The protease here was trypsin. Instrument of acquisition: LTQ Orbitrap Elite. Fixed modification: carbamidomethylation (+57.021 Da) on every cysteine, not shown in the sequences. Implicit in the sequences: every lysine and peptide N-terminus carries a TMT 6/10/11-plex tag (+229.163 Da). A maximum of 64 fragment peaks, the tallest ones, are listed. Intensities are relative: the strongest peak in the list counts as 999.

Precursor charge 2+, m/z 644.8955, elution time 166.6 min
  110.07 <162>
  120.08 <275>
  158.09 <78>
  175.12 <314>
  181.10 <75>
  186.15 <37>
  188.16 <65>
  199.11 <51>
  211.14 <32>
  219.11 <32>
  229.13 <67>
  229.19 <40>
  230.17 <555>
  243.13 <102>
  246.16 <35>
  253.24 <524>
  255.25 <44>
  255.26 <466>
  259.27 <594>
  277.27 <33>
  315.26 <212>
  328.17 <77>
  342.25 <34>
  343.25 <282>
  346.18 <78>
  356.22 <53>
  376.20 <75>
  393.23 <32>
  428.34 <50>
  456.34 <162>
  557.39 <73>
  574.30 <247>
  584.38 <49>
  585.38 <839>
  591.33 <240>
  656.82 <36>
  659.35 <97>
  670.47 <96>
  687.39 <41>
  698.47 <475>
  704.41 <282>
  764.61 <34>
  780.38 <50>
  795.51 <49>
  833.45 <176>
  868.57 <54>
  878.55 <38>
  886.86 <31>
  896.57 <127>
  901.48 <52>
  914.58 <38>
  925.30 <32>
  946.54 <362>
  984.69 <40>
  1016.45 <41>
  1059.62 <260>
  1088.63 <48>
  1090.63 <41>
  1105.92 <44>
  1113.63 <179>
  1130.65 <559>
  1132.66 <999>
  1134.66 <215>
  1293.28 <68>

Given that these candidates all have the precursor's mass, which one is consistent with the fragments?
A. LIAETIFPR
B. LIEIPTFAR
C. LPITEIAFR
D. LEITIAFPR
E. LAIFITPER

Option B. The b and y ions that match come to 5 for A, 13 for B, 5 for C, 5 for D and 3 for E.

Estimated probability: 0.99
Annotated peaks:
120.08 imm. F
158.09 y1-NH3
175.12 y1
181.10 internal-PT-H2O
199.11 internal-PT
211.14 internal-IP
219.11 internal-FA
229.13 y2-NH3
230.17 intact tag
243.13 internal-IE
246.16 y2
315.26 a1
328.17 internal-PTF-H2O
343.25 b1
346.18 internal-PTF
356.22 internal-IEI
376.20 y3-NH3
393.23 y3
428.34 a2
456.34 b2
557.39 a3
574.30 y5-NH3
585.38 b3
591.33 y5
670.47 a4
687.39 y6-NH3
698.47 b4
704.41 y6
795.51 b5
833.45 y7
868.57 a6
878.55 b6-H2O
896.57 b6
946.54 y8